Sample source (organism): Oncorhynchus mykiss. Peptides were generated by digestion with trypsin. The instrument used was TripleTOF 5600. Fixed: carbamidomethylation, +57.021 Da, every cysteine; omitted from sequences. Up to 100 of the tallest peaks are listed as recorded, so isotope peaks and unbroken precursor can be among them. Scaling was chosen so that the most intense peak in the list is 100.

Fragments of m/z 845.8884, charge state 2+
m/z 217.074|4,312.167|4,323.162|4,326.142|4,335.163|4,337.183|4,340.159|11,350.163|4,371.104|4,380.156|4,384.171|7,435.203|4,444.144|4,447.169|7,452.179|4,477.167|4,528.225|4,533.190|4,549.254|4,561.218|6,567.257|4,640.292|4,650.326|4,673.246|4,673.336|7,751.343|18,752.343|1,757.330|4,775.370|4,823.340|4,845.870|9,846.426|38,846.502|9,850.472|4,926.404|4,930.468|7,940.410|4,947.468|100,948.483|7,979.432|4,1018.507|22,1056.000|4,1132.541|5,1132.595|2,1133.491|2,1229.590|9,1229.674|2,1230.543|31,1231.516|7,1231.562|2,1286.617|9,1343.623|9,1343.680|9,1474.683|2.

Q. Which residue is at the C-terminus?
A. Lysine (K)

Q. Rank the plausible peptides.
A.
1. TDMGGPNAPVTTEDSAK, probability 90%

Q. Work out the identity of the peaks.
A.
549.254 → y5
751.343 → y7
947.468 → y9
1018.507 → y10
1132.541 → y11
1229.590 → y12
1286.617 → y13
1343.623 → y14
1474.683 → y15
673.246 → b7
940.410 → b10
444.144 → b5-H2O
823.340 → b9-H2O
326.142 → int GGPN
340.159 → int GPNA
447.169 → int TTED
752.343 → y7 M+1

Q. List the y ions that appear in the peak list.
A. y5, y7, y9, y10, y11, y12, y13, y14 and y15.

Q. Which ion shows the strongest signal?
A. m/z 947.468 is assigned as y9, that is, the last 9 residues (PVTTEDSAK), charge 1+.

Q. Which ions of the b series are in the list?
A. b7 and b10.